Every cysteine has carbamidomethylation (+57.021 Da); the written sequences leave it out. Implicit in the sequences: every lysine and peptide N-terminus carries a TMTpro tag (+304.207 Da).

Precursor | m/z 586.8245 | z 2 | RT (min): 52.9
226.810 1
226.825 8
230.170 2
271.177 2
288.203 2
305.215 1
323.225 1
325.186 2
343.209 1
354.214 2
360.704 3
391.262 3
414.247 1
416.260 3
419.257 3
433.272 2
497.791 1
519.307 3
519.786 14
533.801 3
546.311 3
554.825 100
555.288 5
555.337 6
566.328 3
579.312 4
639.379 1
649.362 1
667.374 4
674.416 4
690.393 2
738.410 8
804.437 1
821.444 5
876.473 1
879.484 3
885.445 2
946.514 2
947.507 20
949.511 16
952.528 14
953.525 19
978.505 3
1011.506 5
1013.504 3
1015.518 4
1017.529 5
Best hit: NFTAM(ox)LR
Reliability: probable, 90%
Runners-up: none
Monoisotopic mass: 1171.6344 Da | Precursor error: +0.0 ppm | Intensity explained: 46% | Protein match: Malate dehydrogenase (mdh, P61973) | Protein positions: 156-162 | Species: Bdellovibrio bacteriovorus | Order not shown by the fragments: L6-R7
Annotation:
  271.177 y2-17
  288.203 y2
  305.215 intact tag
  391.262 a1
  419.257 b1
  554.825 prec-64^2+
  566.328 b2
  639.379 a3
  649.362 b3-18
  667.374 b3
  690.393 y6-64
  738.410 b4
  821.444 b5-64
  885.445 b5

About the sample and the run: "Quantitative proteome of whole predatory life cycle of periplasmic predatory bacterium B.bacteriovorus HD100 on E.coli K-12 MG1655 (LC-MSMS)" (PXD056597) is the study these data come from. Source species: Bdellovibrio bacteriovorus HD100. Sample conditions: strain: HD100 and K-12 MG1655; material: cell pellet; genotype: wild type; medium: Ca/HEPES buffer. Cleaved with trypsin. The experiment used Orbitrap Fusion Lumos as its mass spectrometer.